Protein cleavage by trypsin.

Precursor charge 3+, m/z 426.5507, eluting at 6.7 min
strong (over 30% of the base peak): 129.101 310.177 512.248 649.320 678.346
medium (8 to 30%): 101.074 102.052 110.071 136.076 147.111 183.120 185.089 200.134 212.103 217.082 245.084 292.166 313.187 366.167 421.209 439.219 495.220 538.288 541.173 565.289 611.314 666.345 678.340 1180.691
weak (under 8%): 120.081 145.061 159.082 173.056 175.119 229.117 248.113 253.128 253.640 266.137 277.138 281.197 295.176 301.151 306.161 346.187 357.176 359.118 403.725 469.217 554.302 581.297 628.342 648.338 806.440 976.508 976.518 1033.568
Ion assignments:
129.101: y1-H2O
310.177: y2
649.320: y5-H2O
512.248: b5
538.288: y4
136.076: Imm-Y
421.209: y3-H2O
147.111: y1
495.220: b5-NH3
611.314: b6
439.219: y3
292.166: y2-H2O
301.151: b3
248.113: b5-NH3++
306.161: b6++
173.056: b2
145.061: a2
Best hit: DGKPNVEVEYK
Conf.: 99%
Modified residues: none; Formula: C56H88N14O20; Matched intensity: 50%; Bonds covered: 8 of 10; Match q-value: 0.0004; Stretches of unproven order: D1-G2, P4-N5